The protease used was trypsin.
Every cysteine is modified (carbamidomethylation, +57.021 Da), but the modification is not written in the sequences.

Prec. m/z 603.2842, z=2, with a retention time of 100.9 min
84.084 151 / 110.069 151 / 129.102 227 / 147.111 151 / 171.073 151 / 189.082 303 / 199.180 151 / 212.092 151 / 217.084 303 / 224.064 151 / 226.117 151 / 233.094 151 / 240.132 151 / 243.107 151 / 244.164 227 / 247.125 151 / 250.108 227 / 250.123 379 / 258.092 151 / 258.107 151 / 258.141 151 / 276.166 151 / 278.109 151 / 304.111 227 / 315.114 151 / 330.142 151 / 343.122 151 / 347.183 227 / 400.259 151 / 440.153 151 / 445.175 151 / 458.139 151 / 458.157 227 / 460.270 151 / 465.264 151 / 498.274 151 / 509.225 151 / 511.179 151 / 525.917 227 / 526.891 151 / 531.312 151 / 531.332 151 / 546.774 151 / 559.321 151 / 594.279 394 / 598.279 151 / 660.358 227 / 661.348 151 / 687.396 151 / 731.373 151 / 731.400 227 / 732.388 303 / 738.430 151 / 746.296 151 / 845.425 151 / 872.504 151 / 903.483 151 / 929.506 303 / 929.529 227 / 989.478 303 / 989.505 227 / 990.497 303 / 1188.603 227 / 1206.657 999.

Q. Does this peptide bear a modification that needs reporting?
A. No.

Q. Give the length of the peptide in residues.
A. Length: 12 residues.

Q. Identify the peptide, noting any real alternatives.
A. TDSGNAEAIAEK (confidence 99%)

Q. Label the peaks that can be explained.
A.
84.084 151 [none] / 110.069 151 [none] / 129.102 227 [y1-H2O+] / 147.111 151 [y1+] / 171.073 151 [none] / 189.082 303 [a2+] / 199.180 151 [none] / 212.092 151 [none] / 217.084 303 [b2+] / 224.064 151 [none] / 226.117 151 [none] / 233.094 151 [none] / 240.132 151 [none] / 243.107 151 [GNA internal] / 244.164 227 [none] / 247.125 151 [none] / 250.108 227 [none] / 250.123 379 [none] / 258.092 151 [none] / 258.107 151 [none] / 258.141 151 [y2-H2O+] / 276.166 151 [y2+] / 278.109 151 [none] / 304.111 227 [b3+] / 315.114 151 [none] / 330.142 151 [SGNA internal] / 343.122 151 [b4-H2O+] / 347.183 227 [y3+] / 400.259 151 [none] / 440.153 151 [none] / 445.175 151 [none] / 458.139 151 [none] / 458.157 227 [b5-NH3+] / 460.270 151 [y4+] / 465.264 151 [none] / 498.274 151 [none] / 509.225 151 [none] / 511.179 151 [none] / 525.917 227 [none] / 526.891 151 [none] / 531.312 151 [y5+] / 531.332 151 [none] / 546.774 151 [none] / 559.321 151 [none] / 594.279 394 [precursor-H2O++] / 598.279 151 [none] / 660.358 227 [y6+] / 661.348 151 [none] / 687.396 151 [none] / 731.373 151 [none] / 731.400 227 [y7+] / 732.388 303 [none] / 738.430 151 [none] / 746.296 151 [b8+] / 845.425 151 [y8+] / 872.504 151 [none] / 903.483 151 [none] / 929.506 303 [none] / 929.529 227 [none] / 989.478 303 [y10+] / 989.505 227 [none] / 990.497 303 [y10+ M+1] / 1188.603 227 [none] / 1206.657 999 [none].